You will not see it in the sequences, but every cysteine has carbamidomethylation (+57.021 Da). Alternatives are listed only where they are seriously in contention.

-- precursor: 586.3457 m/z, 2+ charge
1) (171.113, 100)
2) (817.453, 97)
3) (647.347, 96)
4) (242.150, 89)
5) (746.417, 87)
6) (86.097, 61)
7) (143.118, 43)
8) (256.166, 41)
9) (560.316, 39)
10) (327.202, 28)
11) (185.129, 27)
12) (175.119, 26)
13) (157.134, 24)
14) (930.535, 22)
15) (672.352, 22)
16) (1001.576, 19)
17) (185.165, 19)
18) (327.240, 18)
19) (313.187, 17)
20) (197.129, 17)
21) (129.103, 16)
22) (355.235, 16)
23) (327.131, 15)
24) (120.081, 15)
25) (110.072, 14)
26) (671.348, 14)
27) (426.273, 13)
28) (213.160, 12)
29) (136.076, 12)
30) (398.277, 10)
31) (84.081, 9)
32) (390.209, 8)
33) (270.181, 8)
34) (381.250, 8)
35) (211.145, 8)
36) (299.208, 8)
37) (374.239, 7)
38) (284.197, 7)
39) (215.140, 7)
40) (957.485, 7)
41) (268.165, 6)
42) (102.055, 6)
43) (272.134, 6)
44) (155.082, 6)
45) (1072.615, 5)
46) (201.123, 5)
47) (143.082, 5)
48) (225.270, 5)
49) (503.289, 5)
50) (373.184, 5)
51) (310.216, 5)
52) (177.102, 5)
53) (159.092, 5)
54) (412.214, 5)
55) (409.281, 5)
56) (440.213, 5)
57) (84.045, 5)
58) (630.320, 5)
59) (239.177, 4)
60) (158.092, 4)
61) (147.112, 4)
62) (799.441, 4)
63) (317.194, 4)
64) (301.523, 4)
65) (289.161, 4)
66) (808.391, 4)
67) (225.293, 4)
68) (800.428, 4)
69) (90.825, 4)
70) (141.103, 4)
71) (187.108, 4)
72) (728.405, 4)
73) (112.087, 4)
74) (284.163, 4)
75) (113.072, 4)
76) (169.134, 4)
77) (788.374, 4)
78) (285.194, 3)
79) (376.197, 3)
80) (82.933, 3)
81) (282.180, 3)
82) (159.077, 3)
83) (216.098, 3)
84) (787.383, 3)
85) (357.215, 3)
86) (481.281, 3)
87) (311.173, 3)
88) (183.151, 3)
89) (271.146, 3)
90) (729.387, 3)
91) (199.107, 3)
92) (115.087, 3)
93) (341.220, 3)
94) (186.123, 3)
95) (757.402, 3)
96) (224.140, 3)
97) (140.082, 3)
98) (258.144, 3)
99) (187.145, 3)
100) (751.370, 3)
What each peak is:
175.119: y1
289.161: y2
390.209: y3
503.289: y4
560.316: y5
647.347: y6
746.417: y7
817.453: y8
930.535: y9
1001.576: y10
1072.615: y11
171.113: b2
242.150: b3
355.235: b4
426.273: b5
158.092: y1-NH3
272.134: y2-NH3
373.184: y3-NH3
630.320: y6-NH3
728.405: y7-H2O
729.387: y7-NH3
799.441: y8-H2O
800.428: y8-NH3
224.140: b3-H2O
143.118: a2
327.240: a4
398.277: a5
115.087: int AA-CO
143.082: int AA
157.134: int AL-CO
185.129: int AL
187.108: int VS
187.145: int LT-CO
197.129: int LT-H2O
215.140: int LT
216.098: int TN
256.166: int AAL
258.144: int AVS
284.197: int LAV
327.202: int AALA
357.215: int VSGL
86.097: imm L/I
112.087: imm R-NH3
Likeliest peptide: VAALAVSGLTNR, 0.99
Monoisotopic mass: 1170.6721 Da; Bond coverage: 11 of 11; Order not fixed by the main ion series: none

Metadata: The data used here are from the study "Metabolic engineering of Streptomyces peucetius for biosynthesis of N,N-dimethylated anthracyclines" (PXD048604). Species sampled: Streptomyces peucetius subsp. caesius. The protease here was trypsin. Mass spectrometer Q Exactive HF, fragmentation HCD.